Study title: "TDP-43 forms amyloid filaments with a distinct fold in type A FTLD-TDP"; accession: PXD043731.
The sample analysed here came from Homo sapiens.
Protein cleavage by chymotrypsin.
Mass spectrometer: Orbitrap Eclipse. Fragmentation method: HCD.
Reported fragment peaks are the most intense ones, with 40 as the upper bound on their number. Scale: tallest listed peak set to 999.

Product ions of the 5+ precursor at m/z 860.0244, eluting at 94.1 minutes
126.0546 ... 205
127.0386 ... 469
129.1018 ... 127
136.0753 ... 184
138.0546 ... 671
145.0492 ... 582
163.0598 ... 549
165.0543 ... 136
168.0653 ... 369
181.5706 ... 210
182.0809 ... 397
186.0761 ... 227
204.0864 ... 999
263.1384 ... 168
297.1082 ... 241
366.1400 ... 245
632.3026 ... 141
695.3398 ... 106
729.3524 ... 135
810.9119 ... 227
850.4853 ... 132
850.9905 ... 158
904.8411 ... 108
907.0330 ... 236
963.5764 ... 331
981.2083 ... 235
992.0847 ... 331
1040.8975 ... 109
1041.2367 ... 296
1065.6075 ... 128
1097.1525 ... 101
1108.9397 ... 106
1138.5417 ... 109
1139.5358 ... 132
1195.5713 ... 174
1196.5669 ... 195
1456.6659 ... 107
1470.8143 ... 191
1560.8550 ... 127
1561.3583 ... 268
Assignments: none made
Top candidate: no peptide assigned